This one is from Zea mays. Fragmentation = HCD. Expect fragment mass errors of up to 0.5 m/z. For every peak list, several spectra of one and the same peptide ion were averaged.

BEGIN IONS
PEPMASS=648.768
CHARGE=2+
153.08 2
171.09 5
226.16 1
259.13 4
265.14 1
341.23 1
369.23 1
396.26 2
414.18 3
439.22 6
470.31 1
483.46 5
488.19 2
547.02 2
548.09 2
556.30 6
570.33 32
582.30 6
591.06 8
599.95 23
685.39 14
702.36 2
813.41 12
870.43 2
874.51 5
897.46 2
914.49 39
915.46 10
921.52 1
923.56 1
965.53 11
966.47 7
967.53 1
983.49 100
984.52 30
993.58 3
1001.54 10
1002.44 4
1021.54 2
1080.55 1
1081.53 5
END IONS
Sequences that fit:
  SKS[Phospho]TQDMYTR - tentative
  S[Phospho]KSTQDMYTR - tentative
Peak labels for the leading candidate: 439.22 -> y3 | 570.33 -> y4 | 685.39 -> y5 | 813.41 -> y6 | 914.49 -> y7 | 1081.53 -> y8 | 259.13 -> y2-NH3 | 983.49 -> y8-H3PO4 | 556.30 -> y9-H3PO4^2+ | 923.56 -> b8-H3PO4 | 993.58 -> a8 | 599.95 -> prec-H3PO4^2+ | 915.46 -> y7 iso1 | 984.52 -> y8-H3PO4 iso1